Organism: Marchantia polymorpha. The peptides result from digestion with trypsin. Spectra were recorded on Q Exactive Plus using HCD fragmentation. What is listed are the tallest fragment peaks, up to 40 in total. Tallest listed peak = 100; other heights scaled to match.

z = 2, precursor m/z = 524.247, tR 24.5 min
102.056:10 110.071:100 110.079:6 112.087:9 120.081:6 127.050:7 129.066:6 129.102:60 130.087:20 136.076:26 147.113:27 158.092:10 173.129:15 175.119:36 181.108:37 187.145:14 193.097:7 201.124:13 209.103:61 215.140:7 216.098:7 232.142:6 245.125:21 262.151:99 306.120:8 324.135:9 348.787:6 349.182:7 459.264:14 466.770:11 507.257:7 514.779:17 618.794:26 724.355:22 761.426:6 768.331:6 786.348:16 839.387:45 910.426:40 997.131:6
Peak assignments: 110.071 imm(H), 112.087 imm(R-NH3), 120.081 imm(F), 158.092 y1-NH3, 173.129 TV-CO internal, 175.119 y1, 181.108 a2, 201.124 TV internal, 209.103 b2, 245.125 y2-NH3, 262.151 y2, 306.120 b3-H2O, 724.355 y6, 768.331 b7-H2O, 786.348 b7, 839.387 y7, 910.426 y8
Ranking:
1) HADTVFDSR (prob. 0.99)
PTMs: none
Chemical formula: C44H66N14O16
Explained intensity: 64%
Bond coverage: 5 of 8
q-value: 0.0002